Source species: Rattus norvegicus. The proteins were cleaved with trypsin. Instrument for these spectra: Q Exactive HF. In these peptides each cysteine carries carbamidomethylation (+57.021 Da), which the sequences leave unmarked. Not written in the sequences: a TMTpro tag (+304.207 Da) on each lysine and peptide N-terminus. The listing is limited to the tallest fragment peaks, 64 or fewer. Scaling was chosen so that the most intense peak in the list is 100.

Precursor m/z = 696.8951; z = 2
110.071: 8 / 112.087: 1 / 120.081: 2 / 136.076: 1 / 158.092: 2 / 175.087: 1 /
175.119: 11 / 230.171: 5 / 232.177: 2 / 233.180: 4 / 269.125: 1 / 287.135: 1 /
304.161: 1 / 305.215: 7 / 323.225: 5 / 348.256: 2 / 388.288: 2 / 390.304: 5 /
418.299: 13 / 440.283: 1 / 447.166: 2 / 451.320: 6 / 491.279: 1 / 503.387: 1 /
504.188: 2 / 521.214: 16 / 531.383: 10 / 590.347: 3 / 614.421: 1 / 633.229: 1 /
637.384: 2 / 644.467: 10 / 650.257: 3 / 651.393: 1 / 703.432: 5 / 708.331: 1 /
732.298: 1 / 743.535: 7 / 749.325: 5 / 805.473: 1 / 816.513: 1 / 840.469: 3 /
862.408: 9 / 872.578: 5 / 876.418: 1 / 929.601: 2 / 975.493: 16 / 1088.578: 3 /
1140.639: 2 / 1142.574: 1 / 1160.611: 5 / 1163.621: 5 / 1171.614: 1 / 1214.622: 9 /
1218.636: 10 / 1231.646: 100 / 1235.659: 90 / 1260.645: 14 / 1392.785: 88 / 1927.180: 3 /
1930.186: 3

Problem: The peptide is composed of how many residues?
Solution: 9 residues in total.

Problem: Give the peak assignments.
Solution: {"y1 +R": 175.119, "y2 +Q[Deamidated]": 304.161, "y4 +GC": 521.214, "y5 +E": 650.257, "y6 +V": 749.325, "y7 +I": 862.408, "y8 +I": 975.493, "b1 +L": 418.299, "b2 +I": 531.383, "b3 +I": 644.467, "b4 +V": 743.535, "b5 +E": 872.578, "b6 +G": 929.601, "y1-NH3": 158.092, "y2-NH3": 287.135, "y3-NH3": 447.166, "y4-NH3": 504.188, "y5-NH3": 633.229, "y6-NH3": 732.298, "a1": 390.304, "a2": 503.387, "precursor": 1392.785, "immonium R-NH3": 112.087, "tag ion": 305.215}

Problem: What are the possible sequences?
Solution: LIIVEGCQ[Deamidated]R - 99%

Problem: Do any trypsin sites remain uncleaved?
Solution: There are none.

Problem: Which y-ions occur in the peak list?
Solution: y1, y2, y4, y5, y6, y7 and y8.

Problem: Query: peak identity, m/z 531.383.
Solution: That peak, m/z 531.383, is b2: the first 2 residues (LI), charge 1+.